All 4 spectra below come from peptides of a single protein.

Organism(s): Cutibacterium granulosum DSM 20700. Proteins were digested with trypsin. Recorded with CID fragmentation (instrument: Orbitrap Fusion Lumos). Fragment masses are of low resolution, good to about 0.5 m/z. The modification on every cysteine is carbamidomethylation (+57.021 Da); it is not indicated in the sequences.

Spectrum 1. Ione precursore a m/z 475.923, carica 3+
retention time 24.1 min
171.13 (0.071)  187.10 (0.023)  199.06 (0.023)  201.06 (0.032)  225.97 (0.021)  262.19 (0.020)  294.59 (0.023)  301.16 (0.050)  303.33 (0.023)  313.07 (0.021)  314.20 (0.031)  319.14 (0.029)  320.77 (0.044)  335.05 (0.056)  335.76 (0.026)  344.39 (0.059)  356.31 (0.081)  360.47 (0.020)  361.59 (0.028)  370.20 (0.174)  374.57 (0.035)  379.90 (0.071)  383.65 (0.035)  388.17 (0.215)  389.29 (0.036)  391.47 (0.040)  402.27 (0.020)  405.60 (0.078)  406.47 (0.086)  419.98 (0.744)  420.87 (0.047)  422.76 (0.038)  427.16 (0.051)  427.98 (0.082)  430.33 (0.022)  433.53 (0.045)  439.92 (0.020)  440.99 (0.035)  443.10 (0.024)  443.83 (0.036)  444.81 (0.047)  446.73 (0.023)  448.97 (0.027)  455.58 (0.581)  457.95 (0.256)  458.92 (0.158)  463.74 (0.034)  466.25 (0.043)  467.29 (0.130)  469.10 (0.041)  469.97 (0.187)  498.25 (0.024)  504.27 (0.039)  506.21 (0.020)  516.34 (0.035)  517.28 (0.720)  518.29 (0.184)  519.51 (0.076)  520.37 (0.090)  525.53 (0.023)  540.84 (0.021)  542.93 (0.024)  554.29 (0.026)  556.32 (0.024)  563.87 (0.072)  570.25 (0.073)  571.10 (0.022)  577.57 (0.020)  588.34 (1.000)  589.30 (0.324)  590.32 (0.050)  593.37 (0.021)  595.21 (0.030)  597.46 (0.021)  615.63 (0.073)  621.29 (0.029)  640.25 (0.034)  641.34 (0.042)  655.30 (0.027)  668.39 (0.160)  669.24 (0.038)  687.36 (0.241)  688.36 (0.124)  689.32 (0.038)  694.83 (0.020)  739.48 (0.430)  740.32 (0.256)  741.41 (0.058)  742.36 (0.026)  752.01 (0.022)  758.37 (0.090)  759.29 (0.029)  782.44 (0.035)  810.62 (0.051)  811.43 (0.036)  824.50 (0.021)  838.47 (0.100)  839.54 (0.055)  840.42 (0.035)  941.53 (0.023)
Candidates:
- FAHAAAVAVAESPGK (0.99)
Ion assignments: 301.16 y_3 | 356.31 b_3 | 370.20 b_8²⁺ or y_4-H2O | 388.17 y_4 | 389.29 y_4 M+1 | 419.98 b_9²⁺ | 455.58 b_10²⁺ | 469.97 precursor-H2O³⁺ | 498.25 b_5 | 517.28 y_5 | 518.29 y_5 M+1 | 588.34 y_6 | 589.30 y_6 M+1 | 668.39 b_7 | 669.24 b_7 M+1 | 687.36 y_7 | 688.36 y_7 M+1 | 739.48 b_8 | 740.32 b_8 M+1 | 758.37 y_8 | 759.29 y_8 M+1 | 838.47 b_9 | 839.54 b_9 M+1

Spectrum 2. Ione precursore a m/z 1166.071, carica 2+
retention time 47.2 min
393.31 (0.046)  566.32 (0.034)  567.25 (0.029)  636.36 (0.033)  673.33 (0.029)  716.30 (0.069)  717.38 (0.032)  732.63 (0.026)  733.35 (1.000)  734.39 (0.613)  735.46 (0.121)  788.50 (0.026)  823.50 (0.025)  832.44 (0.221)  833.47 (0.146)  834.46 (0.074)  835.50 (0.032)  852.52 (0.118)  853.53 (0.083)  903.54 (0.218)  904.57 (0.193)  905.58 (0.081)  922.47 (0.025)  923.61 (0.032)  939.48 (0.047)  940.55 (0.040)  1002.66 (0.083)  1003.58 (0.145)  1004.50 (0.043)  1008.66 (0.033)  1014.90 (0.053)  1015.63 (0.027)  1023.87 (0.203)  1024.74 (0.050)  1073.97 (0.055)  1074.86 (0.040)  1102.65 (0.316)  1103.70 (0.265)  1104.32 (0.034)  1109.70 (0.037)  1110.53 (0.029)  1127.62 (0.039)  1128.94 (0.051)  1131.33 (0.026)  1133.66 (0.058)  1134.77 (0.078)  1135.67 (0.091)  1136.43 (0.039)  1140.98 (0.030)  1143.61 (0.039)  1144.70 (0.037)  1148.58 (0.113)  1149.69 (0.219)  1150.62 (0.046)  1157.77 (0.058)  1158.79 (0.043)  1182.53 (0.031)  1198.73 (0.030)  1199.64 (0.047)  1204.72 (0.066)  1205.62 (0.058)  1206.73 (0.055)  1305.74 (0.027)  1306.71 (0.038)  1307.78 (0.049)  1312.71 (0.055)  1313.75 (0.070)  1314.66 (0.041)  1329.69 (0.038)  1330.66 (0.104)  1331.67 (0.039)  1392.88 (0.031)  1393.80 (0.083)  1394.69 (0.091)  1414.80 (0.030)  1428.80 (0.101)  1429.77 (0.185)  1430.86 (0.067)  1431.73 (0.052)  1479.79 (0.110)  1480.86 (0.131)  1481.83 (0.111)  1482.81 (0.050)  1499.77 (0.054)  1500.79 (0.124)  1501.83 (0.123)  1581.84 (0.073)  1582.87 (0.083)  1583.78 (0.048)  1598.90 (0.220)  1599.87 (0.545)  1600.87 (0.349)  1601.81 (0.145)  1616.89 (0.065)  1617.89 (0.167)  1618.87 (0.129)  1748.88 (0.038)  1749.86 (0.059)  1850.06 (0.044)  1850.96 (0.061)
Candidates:
- NATPVTMHSSTAMVAVPNEFAR (0.99)
Ion assignments: 393.31 y_3 | 566.32 b_6-H2O | 636.36 y_5 | 716.30 y_6-NH3 | 717.38 y_6-NH3 M+1 | 733.35 y_6 | 734.39 y_6 M+1 | 832.44 y_7 | 833.47 y_7 M+1 | 852.52 b_8 | 853.53 b_8 M+1 | 903.54 y_8 | 922.47 b_9-NH3 | 939.48 b_9 | 1002.66 y_9 | 1008.66 b_10-H2O | 1127.62 b_11 | 1133.66 y_10 | 1198.73 b_12 | 1204.72 y_11 | 1205.62 y_11 M+1 | 1305.74 y_12 | 1312.71 b_13-NH3 | 1329.69 b_13 | 1392.88 y_13 | 1428.80 b_14 | 1479.79 y_14 | 1499.77 b_15 | 1581.84 b_16-NH3 | 1582.87 b_16-NH3 M+1 | 1598.90 b_16 | 1599.87 y_15-NH3 | 1600.87 y_15-NH3 M+1 | 1616.89 y_15

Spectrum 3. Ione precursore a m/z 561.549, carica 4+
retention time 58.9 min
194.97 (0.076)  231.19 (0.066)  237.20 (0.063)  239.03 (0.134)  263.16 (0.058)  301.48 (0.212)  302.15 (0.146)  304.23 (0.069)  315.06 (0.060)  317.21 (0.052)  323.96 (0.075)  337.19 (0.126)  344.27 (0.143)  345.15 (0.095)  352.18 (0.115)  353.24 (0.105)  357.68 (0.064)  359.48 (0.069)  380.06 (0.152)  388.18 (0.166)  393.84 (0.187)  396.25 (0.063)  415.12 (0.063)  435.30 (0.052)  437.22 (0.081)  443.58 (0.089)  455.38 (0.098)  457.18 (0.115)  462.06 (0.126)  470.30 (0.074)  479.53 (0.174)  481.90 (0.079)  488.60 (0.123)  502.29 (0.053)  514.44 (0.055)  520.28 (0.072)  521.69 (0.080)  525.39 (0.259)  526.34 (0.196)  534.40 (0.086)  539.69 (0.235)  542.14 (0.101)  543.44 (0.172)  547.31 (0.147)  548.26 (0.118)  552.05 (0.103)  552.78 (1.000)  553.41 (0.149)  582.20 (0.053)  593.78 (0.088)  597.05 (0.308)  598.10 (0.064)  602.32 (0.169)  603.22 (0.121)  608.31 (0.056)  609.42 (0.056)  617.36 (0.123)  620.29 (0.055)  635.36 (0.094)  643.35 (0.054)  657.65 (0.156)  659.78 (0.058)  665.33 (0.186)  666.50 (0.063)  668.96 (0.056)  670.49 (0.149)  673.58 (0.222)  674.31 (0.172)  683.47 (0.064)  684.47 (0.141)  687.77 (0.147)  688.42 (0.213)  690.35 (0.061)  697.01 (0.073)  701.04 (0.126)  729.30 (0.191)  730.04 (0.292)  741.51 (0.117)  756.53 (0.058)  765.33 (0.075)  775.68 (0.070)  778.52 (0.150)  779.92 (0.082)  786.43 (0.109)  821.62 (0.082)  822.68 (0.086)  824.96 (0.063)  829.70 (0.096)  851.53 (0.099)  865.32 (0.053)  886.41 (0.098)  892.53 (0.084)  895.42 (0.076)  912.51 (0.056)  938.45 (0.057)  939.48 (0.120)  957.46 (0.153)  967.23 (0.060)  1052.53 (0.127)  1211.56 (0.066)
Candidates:
- THLLHAIGSYVLSYYHNVR (0.99)
Ion assignments: 239.03 b_2 | 352.18 b_3 | 388.18 y_3 | 393.84 b_7²⁺ | 525.39 y_4 | 547.31 b_10²⁺ | 597.05 b_11²⁺ | 602.32 b_5 | 657.65 y_10²⁺ or b_17³⁺ | 670.49 y_5-H2O | 673.58 b_6 | 688.42 y_5 | 697.01 b_13²⁺ | 701.04 y_11²⁺ | 729.30 y_12²⁺ | 778.52 b_14²⁺ | 821.62 y_14²⁺ | 851.53 y_6 | 938.45 y_7

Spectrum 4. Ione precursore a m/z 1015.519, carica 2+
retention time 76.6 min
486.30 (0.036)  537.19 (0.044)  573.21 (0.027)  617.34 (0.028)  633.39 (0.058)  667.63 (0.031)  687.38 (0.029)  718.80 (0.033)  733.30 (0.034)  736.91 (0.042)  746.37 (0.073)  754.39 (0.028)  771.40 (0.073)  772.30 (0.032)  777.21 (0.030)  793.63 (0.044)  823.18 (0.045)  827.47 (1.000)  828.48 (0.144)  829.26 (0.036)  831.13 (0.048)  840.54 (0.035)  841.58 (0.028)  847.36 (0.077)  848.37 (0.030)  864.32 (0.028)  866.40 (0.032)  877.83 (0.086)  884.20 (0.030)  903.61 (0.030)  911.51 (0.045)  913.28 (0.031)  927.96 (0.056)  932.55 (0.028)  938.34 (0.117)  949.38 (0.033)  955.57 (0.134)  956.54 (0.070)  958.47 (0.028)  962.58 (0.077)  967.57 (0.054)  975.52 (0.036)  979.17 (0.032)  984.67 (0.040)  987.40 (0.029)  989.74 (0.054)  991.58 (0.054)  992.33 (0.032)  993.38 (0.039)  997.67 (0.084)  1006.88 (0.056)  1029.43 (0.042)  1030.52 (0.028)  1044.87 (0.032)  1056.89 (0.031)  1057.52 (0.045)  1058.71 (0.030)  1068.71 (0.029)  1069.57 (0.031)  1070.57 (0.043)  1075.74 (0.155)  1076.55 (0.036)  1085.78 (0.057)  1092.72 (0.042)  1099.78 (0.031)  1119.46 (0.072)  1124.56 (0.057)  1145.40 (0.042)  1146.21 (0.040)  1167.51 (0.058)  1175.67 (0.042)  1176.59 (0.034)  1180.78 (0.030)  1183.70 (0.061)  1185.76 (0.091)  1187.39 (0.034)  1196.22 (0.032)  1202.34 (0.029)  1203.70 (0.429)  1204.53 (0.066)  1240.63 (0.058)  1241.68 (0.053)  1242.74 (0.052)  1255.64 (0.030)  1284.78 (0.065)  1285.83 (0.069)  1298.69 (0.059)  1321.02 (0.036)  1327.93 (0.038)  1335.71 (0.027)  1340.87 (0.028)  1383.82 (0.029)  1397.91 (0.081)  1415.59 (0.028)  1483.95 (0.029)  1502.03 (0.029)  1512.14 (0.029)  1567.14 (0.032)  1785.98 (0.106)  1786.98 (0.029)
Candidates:
- FEWGLLTDIQPPDLETR (0.99)
Ion assignments: 827.47 y_7 | 828.48 y_7 M+1 | 877.83 y_15²⁺ | 955.57 y_8 | 956.54 y_8 M+1 | 962.58 b_8 | 1068.71 y_9 | 1075.74 b_9 | 1076.55 b_9 M+1 | 1175.67 a_10 | 1183.70 y_10 | 1185.76 b_10-H2O | 1203.70 b_10 | 1204.53 b_10 M+1 | 1284.78 y_11 | 1397.91 y_12 or b_12

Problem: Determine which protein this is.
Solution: Chromosomal replication initiator protein DnaA (dnaA, U1F0G4).

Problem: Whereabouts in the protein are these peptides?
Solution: NATPVTMHSSTAMVAVPNEFAR (78-99), FAHAAAVAVAESPGK (201-215), THLLHAIGSYVLSYYHNVR (231-249), FEWGLLTDIQPPDLETR (338-354).

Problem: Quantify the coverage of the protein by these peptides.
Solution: covered=73; length=521 residues; coverage=14%